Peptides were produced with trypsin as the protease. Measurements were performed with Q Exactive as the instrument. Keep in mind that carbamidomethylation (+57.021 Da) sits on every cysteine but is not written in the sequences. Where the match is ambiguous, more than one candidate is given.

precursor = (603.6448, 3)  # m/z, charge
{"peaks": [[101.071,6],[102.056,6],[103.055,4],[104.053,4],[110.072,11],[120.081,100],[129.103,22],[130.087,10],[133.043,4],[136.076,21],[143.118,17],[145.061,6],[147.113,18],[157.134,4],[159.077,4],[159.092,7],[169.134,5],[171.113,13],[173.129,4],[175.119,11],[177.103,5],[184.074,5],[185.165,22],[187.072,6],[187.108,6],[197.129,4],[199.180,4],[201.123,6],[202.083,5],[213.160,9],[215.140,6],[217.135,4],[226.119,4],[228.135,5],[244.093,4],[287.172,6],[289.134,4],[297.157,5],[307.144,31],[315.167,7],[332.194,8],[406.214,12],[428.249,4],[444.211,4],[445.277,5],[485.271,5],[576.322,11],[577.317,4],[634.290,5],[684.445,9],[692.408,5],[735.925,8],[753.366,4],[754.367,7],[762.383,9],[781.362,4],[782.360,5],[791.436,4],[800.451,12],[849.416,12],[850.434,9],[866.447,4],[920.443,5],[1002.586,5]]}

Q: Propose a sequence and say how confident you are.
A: VASGGLLSGFASGEGLVCK
Estimated confidence: 98%
Not ruled out: -

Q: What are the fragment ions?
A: 120.081 = imm F; 307.144 = y2; 185.165 = internal LV-CO; 129.103 = y1-H2O; 147.113 = y1; 143.118 = a2; 171.113 = b2; 406.214 = y3; 849.416 = y8; 576.322 = y5; 130.087 = y1-NH3; 762.383 = y7; 213.160 = internal LV; 315.167 = b4; 201.123 = internal LS; 102.056 = imm E; 187.072 = internal GE; 287.172 = a4; 145.061 = internal SG; 202.083 = internal SGG; 184.074 = internal SGG-H2O; 228.135 = internal GGL; 485.271 = b6; 297.157 = b4-H2O; 173.129 = internal LS-CO; 159.077 = internal AS; 289.134 = y2-H2O; 244.093 = internal GEG; 133.043 = imm C(cam)

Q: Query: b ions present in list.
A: b2, b4 and b6.

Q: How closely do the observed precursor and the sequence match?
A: theoretical_mz=603.6452; error=-0.7 ppm.